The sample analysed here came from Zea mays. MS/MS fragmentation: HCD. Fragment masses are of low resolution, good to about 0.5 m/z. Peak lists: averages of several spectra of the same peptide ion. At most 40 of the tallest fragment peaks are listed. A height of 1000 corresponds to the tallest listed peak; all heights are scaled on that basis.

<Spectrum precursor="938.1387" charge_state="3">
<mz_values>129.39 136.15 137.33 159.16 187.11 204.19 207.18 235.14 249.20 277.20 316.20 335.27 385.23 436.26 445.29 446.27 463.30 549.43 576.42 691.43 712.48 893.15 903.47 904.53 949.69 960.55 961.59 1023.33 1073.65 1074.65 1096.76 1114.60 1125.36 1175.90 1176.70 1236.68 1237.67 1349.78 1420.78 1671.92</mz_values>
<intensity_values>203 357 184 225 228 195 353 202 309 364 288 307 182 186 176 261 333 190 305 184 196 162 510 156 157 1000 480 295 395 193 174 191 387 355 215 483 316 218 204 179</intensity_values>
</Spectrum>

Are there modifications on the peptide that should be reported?
None to report.

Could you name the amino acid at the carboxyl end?
That is lysine (K).

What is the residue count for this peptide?
A total of 26 residues.

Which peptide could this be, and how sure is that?
VSFETGFFLLGGHAIYLGPDDIQMGK
Posterior probability: 99%
Runners-up: none

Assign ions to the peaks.
ion	m/z
immonium Y	136.15
a2	159.16
b2	187.11
y2	204.19
b3-H2O	316.20
y3	335.27
b4-H2O or y4-H2O	445.29
y4-NH3	446.27
y4 or b4	463.30
y5	576.42
y6	691.43
y17^2	893.15
y8	903.47
y8+i	904.53
y18^2	949.69
y9	960.55
y9+i	961.59
y19^2	1023.33
y10	1073.65
y10+i	1074.65
y20^2	1096.76
y21^2	1125.36
y22^2 or b22^2	1175.90
y11	1236.68
y11+i	1237.67
y12	1349.78
y13	1420.78
y16	1671.92